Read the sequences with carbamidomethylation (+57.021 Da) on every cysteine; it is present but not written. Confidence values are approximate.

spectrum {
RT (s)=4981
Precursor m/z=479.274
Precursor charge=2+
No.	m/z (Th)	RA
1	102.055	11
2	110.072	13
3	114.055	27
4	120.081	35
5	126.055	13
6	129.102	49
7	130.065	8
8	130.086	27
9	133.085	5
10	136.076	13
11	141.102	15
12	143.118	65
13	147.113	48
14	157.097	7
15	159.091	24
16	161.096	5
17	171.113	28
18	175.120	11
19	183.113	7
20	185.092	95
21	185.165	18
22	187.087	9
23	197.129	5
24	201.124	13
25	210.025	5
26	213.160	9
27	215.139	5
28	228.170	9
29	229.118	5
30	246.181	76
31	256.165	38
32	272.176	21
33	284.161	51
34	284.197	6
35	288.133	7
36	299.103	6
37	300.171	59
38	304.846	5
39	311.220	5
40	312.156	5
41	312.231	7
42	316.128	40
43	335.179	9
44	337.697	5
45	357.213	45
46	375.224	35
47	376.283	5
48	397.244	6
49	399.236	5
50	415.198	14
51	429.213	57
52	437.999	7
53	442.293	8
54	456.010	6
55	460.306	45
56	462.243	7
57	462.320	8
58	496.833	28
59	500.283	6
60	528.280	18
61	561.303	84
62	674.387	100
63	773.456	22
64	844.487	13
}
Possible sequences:
#1 [+42.0106]-AAVLWEVK (confidence 0.99)
PTMs: acetylation on the N-terminus
Elemental formula: C46H72N10O12
Monoisotopic mass: 956.5331 Da
Bonds covered: 7 of 7
From protein: All-trans-retinol dehydrogenase [NAD(+)] ADH1B (ADH1B, P00325)
Order not fixed by the main ion series: none
Fragment annotation:
mz,ion
102.055,immonium E
114.055,b1
129.102,y1-H2O
130.086,y1-NH3
143.118,int AV-CO
147.113,y1
157.097,a2
159.091,immonium W
171.113,int AV
185.092,b2
185.165,int VL-CO
201.124,int EV-CO
213.160,int VL
228.170,y2-H2O
229.118,int EV
246.181,y2
256.165,a3
272.176,int LW-CO
284.161,b3
284.197,int AVL
288.133,int WE-CO
300.171,int LW
316.128,int WE
337.697,y5 2+
357.213,y3-H2O
375.224,y3
397.244,b4
399.236,int VLW
415.198,int WEV
429.213,int LWE
528.280,int VLWE
561.303,y4
674.387,y5
773.456,y6
844.487,y7

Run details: Material from Homo sapiens was analysed. Sample conditions: material: liver tissue; method: LC-MS/MS, Q Exactive HF. Cleavage enzyme: trypsin. Acquired with HCD fragmentation.